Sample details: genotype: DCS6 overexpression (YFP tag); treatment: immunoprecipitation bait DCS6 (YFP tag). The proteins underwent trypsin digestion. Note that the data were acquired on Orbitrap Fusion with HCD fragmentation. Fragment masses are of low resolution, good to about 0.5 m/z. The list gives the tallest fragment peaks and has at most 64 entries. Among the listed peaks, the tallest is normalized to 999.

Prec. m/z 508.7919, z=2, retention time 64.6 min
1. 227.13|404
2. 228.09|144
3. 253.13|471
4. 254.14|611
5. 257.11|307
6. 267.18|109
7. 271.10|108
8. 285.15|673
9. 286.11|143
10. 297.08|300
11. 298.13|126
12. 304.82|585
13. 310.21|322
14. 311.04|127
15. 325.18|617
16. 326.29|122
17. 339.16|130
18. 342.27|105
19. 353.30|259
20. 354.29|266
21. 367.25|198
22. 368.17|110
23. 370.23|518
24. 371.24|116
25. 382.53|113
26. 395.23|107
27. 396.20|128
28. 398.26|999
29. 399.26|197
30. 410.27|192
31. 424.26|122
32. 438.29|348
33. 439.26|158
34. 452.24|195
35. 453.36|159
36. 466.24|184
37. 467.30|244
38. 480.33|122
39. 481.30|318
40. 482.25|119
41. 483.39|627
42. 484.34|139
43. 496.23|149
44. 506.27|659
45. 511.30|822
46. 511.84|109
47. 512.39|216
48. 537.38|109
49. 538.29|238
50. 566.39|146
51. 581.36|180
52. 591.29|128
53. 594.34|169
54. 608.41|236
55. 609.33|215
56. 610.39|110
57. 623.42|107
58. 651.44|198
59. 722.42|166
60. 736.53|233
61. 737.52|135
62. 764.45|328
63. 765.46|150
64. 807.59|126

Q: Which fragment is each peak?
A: 253.13 [y2 +AY], 310.21 [y3 +G], 506.27 [y5 +PV], 227.13 [b2 +II], 398.26 [b5 +GGG], 511.30 [b6 +L], 608.41 [b7 +P], 764.45 [b9 +VG], 399.26 [b5 isotope], 765.46 [b9 isotope]

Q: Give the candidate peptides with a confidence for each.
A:
1. IIGGGLPVGAY (confidence 0.99)

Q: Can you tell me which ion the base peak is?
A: The peak at m/z 398.26 is assigned to b5, which represents the first 5 residues (IIGGG), charge 1+.

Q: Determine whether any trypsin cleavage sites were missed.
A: It has none.